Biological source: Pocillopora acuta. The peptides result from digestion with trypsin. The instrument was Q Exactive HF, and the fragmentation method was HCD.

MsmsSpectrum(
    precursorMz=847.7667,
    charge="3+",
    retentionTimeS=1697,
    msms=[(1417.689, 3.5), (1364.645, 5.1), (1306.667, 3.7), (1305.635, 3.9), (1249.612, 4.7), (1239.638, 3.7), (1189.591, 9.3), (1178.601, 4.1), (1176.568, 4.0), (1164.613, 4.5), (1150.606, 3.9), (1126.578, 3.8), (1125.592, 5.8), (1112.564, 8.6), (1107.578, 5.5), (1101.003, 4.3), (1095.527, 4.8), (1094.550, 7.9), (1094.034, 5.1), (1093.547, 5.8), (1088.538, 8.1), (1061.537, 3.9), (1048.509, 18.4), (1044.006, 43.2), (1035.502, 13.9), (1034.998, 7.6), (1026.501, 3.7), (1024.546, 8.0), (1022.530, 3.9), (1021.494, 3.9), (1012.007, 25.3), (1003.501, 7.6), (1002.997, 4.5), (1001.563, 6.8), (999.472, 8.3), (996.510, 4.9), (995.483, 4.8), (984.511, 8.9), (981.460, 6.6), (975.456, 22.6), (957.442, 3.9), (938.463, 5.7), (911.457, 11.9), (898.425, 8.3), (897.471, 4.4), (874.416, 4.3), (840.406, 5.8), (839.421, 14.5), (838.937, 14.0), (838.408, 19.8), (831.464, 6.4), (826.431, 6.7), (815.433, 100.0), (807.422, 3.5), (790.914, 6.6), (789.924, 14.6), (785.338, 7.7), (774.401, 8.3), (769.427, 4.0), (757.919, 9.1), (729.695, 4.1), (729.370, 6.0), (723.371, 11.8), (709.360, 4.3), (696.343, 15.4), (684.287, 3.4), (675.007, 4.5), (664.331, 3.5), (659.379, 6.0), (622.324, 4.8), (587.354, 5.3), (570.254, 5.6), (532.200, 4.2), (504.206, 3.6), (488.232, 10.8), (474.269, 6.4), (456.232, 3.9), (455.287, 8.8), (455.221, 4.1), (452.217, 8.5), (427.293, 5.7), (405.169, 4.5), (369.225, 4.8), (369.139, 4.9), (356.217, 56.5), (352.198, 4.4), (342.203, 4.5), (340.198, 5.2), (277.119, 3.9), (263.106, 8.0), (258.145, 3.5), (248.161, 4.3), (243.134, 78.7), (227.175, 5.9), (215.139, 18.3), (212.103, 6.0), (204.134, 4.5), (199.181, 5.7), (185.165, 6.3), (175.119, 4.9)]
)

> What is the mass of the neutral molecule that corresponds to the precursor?
The neutral mass is 2540.278 Da, from (m/z − 1.00728) × 3.

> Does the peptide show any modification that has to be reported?
Yes. Modification entry: oxidation on M21.

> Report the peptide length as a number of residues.
Its length is 23 residues.

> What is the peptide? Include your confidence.
IEIVPNKDDNTLTIHDTGIGM(ox)TK (0.99)

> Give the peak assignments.
248.16,y(2)
452.22,y(4)
622.32,y(6)
723.37,y(7)
838.41,y(8)
975.46,y(9)
488.23,y(9)^2
1088.54,y(10)
1189.59,y(11)
874.42,y(16)^2
938.46,y(17)^2
995.48,y(18)^2
1044.01,y(19)^2
1093.55,y(20)^2
243.13,b(2)
356.22,b(3)
455.29,b(4)
1024.55,b(9)
1239.64,b(11)
774.40,y(8)-CH4SO
911.46,y(9)-CH4SO
957.44,y(9)-H2O
456.23,y(9)-CH4SO^2
1125.59,y(11)-CH4SO
1012.01,y(19)-CH4SO^2
1035.00,y(19)-H2O^2
1035.50,y(19)-NH3^2
1061.54,y(20)-CH4SO^2
215.14,a(2)
427.29,a(4)
826.43,p-CH4SO^3
340.20,int. PNK
342.20,int. EIV
352.20,int. TIH
570.25,int. PNKDD

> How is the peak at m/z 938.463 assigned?
The peak at m/z 938.463 belongs to y(17)^2, i.e. the last 17 residues (KDDNTLTIHDTGIGMTK), charge 2+.